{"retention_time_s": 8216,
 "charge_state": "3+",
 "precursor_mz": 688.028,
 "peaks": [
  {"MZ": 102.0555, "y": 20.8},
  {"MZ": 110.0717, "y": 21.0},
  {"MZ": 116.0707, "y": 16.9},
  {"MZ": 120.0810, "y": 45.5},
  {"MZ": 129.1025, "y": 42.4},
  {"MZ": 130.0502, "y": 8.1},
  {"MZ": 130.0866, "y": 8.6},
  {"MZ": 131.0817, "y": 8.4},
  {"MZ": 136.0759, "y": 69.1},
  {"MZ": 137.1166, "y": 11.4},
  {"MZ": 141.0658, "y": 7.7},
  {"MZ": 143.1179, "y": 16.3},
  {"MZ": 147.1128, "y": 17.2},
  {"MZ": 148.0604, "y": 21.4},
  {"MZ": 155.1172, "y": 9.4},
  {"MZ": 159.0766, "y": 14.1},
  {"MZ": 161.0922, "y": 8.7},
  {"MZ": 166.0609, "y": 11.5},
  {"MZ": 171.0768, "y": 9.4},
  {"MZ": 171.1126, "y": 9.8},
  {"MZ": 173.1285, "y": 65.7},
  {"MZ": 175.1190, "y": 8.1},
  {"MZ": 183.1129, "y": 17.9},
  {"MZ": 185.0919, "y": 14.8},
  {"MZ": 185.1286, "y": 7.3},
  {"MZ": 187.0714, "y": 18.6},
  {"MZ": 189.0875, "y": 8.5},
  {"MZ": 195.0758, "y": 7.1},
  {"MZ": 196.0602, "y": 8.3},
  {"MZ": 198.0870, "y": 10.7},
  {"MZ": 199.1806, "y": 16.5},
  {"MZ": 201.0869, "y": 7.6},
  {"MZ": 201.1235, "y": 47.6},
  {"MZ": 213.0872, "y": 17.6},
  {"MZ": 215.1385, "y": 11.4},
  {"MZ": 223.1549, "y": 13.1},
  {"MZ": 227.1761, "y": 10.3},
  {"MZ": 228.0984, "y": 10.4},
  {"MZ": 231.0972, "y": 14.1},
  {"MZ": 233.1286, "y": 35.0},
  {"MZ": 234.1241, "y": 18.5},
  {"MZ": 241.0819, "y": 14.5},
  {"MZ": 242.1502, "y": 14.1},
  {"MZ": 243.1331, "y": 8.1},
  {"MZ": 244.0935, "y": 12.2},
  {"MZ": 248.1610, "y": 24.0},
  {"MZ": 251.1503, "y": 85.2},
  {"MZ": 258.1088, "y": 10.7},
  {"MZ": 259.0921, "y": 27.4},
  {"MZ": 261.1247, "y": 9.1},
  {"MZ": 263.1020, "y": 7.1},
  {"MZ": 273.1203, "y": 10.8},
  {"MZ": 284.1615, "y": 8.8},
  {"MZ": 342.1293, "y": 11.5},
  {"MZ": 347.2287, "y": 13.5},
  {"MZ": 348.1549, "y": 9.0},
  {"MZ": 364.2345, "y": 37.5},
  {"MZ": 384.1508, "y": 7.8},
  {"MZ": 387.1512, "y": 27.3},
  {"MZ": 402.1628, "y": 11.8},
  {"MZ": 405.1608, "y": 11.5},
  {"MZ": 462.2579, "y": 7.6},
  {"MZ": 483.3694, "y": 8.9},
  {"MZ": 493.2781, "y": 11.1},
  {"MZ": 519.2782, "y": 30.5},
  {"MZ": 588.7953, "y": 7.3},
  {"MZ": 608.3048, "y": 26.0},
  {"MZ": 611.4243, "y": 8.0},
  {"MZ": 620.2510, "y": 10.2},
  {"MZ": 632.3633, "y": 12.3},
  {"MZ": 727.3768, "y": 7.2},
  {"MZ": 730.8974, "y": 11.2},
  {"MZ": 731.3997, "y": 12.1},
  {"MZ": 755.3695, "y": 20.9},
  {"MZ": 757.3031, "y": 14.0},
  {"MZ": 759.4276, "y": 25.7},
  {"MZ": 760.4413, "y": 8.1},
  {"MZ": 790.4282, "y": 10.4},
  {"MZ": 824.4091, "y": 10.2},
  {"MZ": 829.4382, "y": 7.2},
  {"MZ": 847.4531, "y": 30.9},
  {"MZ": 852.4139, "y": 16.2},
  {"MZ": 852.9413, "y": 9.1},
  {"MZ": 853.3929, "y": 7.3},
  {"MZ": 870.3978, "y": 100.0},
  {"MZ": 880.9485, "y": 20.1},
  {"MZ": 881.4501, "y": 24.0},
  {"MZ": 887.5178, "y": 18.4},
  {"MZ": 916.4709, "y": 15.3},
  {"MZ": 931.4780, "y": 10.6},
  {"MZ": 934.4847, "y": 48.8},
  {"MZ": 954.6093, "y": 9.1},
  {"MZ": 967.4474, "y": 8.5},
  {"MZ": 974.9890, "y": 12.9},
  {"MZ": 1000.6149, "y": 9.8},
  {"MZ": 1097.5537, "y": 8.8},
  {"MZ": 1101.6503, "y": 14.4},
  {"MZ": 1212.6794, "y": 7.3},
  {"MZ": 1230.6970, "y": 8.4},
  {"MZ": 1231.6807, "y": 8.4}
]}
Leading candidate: ISTGGGETEETLKKLLQEE (prob. 99%)
PTMs: none
Elemental formula: C87H148N22O35
Monoisotopic mass: 2061.0477 Da
Bond coverage: 11 of 18
Observed mass: 2061.062 Da
Residues whose order the peaks leave open: G4-E7, T8-E9, K14-L16, Q17-E18
Assigned peaks: 102.0555 [immonium E], 130.0502 [y1-H2O], 148.0604 [y1], 173.1285 [a2], 183.1129 [b2-H2O], 201.1235 [b2], 244.0935 [GGE internal], 259.0921 [y2-H2O], 273.1203 [TGGG internal], 284.1615 [b3-H2O], 387.1512 [y3-H2O], 405.1608 [y3], 730.8974 [y12^2], 731.3997 [y12^2 isotope], 759.4276 [y6], 880.9485 [y16^2], 881.4501 [y16^2 isotope], 887.5178 [y7], 931.4780 [y17^2], 974.9890 [y18^2], 1000.6149 [y8], 1101.6503 [y9], 1212.6794 [y10-H2O], 1230.6970 [y10]

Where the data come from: The sample comes from Homo sapiens. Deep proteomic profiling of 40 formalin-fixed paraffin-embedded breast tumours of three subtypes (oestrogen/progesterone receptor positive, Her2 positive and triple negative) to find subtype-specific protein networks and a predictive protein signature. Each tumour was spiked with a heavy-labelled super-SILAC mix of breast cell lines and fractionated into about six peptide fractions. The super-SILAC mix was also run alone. Conditions of this sample: material: breast tumour tissue (FFPE) spiked with super-SILAC mix. Precursor fragmentation: HCD.